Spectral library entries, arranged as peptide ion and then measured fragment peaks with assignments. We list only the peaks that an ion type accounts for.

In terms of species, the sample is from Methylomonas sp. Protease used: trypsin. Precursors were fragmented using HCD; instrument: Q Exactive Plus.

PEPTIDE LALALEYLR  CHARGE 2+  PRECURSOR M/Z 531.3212
185.13 ... 100 (b2)
157.13 ... 93 (a2)
764.43 ... 90 (y6)
693.39 ... 69 (y5)
877.51 ... 63 (y7)
580.31 ... 39 (y4)
175.12 ... 38 (y1)
948.55 ... 31 (y8)
451.27 ... 30 (y3)
298.21 ... 28 (b3)
434.24 ... 12 (y3-NH3)
256.17 ... 12 (internal ALA)
243.13 ... 10 (internal LE)
136.08 ... 9 (Imm-Y)
271.18 ... 9 (y2-NH3)
158.09 ... 8 (y1-NH3)
314.17 ... 7 (internal ALE)
288.20 ... 6 (y2)
406.20 ... 5 (internal LEY)
477.23 ... 5 (internal ALEY)
369.25 ... 5 (b4)
215.14 ... 5 (internal LE-CO)
277.15 ... 5 (internal YL)
249.16 ... 5 (internal YL-CO)
Match confidence: high

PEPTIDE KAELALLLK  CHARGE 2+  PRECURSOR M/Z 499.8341
129.10 ... 100 (y1-H2O)
147.11 ... 45 (y1)
130.09 ... 36 (y1-NH3)
626.39 ... 26 (b6)
870.57 ... 22 (y8)
260.20 ... 22 (y2)
314.17 ... 22 (internal AEL)
739.47 ... 15 (b7)
385.21 ... 15 (internal AELA)
298.21 ... 15 (internal LAL)
427.26 ... 13 (internal ELAL)
373.28 ... 13 (y3)
799.53 ... 12 (y7)
513.30 ... 10 (b5)
185.13 ... 8 (internal LA)
183.11 ... 8 (b2-NH3)
557.40 ... 8 (y5)
486.37 ... 8 (y4)
670.49 ... 7 (y6)
200.14 ... 7 (b2)
496.28 ... 7 (b5-NH3)
411.30 ... 7 (internal LALL)
227.17 ... 7 (internal LL)
199.18 ... 7 (internal LL-CO)
609.36 ... 7 (b6-NH3)
Match confidence: high